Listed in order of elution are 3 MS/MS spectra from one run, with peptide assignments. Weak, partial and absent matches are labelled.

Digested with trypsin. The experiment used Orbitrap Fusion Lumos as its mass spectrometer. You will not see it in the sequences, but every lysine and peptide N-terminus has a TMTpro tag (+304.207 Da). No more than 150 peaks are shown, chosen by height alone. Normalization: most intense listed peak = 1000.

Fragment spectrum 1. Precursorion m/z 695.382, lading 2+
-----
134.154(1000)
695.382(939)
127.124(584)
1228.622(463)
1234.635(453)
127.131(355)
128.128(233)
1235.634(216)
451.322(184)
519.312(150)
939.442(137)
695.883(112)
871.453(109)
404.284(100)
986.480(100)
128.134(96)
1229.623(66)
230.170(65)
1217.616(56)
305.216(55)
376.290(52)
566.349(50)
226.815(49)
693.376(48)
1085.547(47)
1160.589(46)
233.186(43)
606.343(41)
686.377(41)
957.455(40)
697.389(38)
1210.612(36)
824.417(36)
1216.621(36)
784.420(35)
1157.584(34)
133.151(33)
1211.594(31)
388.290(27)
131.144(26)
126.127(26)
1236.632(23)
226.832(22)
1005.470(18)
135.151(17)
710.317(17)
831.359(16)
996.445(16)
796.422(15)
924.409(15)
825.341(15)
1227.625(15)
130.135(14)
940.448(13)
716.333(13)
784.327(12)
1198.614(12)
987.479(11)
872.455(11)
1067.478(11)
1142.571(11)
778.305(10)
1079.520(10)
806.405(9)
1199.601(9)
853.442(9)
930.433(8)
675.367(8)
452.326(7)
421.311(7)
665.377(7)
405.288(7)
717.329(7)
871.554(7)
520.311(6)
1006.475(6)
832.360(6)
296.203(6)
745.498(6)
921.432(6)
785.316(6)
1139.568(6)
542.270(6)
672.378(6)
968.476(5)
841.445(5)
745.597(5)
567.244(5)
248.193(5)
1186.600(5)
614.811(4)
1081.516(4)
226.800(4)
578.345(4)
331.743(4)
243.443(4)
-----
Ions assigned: 126.127: reporter ion; 127.124: reporter ion; 127.131: reporter ion; 128.128: reporter ion; 128.134: reporter ion; 130.135: reporter ion; 131.144: reporter ion; 133.151: reporter ion; 134.154: reporter ion; 135.151: reporter ion; 305.216: intact tag; 376.290: a1; 404.284: b1; 405.288: b1 isotope; 451.322: y1; 452.326: y1 isotope; 519.312: b2; 520.311: b2 isotope; 566.349: y2; 578.345: a3; 606.343: b3; 665.377: a4; 675.367: b4-H2O; 686.377: precursor-H2O++; 693.376: b4; 695.382: precursor++; 695.883: precursor++ isotope; 697.389: y3; 784.420: y4; 796.422: a5; 806.405: b5-H2O; 824.417: b5; 853.442: y5-H2O; 871.453: y5; 872.455: y5 isotope; 921.432: b6-H2O; 939.442: b6; 940.448: b6 isotope; 968.476: y6-H2O; 986.480: y6; 987.479: y6 isotope
What it could be:
- VDSSMN[Deamidated]K - firm
Molecular formula: C46[13C]14H102N10[15N]4O20S | Cleavages seen: 6 of 6

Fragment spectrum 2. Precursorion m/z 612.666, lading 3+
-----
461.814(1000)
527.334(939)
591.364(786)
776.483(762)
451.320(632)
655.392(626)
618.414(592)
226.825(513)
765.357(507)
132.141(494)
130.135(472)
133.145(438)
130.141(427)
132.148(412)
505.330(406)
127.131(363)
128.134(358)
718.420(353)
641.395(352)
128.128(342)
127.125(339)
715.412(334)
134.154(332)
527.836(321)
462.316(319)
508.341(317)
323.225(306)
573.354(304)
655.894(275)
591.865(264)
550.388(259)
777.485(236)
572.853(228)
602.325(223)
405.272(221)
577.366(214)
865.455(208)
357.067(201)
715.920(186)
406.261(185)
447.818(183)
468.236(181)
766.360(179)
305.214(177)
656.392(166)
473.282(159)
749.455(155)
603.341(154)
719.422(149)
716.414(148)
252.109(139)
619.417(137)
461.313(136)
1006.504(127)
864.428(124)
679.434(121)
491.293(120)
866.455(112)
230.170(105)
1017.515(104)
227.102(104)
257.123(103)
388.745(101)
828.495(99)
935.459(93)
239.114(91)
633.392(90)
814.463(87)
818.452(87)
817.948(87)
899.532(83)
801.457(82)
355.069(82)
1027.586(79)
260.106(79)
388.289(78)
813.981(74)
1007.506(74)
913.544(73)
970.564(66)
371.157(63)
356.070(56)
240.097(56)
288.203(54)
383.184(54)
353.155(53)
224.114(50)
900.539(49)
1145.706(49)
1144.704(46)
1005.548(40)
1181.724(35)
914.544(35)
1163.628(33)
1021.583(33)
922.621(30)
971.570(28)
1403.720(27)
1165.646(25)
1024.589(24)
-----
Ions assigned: 127.125: reporter ion; 127.131: reporter ion; 128.128: reporter ion; 128.134: reporter ion; 130.135: reporter ion; 130.141: reporter ion; 132.141: reporter ion; 132.148: reporter ion; 133.145: reporter ion; 134.154: reporter ion; 305.214: intact tag; 473.282: y5; 602.325: y6; 715.412: y7; 716.414: y7 isotope; 765.357: b4; 766.360: b4 isotope; 828.495: y8; 864.428: b5; 899.532: y9; 900.539: y9 isotope; 935.459: b6; 970.564: y10; 971.570: y10 isotope; 1006.504: b7; 1007.506: b7 isotope
What it could be:
- SEEDVAALLEAGVAR at M+2 - good
Molecular formula: C72[13C]7H133N19[15N]2O28 | Cleavages seen: 7 of 14

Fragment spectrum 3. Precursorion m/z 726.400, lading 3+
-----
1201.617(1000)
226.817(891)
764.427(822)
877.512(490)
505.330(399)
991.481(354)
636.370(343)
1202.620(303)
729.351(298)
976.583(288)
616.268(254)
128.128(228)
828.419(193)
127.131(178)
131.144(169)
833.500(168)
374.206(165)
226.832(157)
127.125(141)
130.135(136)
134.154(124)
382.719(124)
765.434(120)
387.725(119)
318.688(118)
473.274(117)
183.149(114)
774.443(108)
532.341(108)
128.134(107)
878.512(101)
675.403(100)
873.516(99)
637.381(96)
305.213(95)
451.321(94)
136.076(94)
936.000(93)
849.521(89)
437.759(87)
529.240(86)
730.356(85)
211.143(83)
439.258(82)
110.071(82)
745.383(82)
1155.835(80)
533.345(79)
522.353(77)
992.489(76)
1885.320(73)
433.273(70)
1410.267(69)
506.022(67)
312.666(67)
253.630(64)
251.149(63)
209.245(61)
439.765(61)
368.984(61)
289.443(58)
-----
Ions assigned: 127.125: reporter ion; 127.131: reporter ion; 128.128: reporter ion; 128.134: reporter ion; 130.135: reporter ion; 131.144: reporter ion; 134.154: reporter ion; 136.076: immonium Y; 183.149: int. PI-CO; 211.143: int. PI; 305.213: intact tag; 374.206: int. PIY; 473.274: int. VPIY; 505.330: b2; 529.240: y5; 616.268: y6; 636.370: b3; 729.351: y7; 730.356: y7 isotope; 764.427: b4; 765.434: b4 isotope; 828.419: y8; 849.521: a5; 877.512: b5; 878.512: b5 isotope; 976.583: b6; 991.481: y9; 992.489: y9 isotope; 1201.617: y11; 1202.620: y11 isotope
What it could be:
- SLMQLVPIYVLSAN[Ammonia-loss]GER - fair